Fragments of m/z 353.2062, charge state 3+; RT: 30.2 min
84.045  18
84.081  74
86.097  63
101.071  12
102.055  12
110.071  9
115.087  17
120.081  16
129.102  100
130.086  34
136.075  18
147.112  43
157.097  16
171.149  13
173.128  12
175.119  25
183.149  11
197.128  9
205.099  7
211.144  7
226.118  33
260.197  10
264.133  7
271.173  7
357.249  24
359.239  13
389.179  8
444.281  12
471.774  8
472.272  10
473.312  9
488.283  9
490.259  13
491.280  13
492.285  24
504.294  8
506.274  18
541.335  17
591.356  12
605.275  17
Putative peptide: PQYKPSPLK [very strong]
Chemical formula: C50H80N12O13
Theoretical neutral mass: 1056.5968 Da
Error: -0.0 ppm
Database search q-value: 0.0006
Taxon: Mus musculus
Observed mass: 1056.597 Da
Order not shown by the fragments: P1-Q2
Annotation: [(147.112, "y(1)"), (260.197, "y(2)"), (357.249, "y(3)"), (444.281, "y(4)"), (541.335, "y(5)"), (271.173, "y(5)^2+"), (226.118, "b(2)"), (389.179, "b(3)"), (129.102, "y(1)-18"), (130.086, "y(1)-17"), (471.774, "y(8)-18^2+"), (84.045, "Q-17 immonium"), (84.081, "K-17 immonium"), (86.097, "L/I immonium"), (101.071, "Q immonium"), (136.075, "Y immonium")]

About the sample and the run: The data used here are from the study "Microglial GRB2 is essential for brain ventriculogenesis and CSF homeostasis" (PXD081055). The sample was taken from Mus musculus. Sample details: material: whole brain; genotype: wild type (Grb2 fl/fl control). Proteolytic enzyme: trypsin. Fragmentation was carried out by HCD, with Q Exactive Plus as the instrument.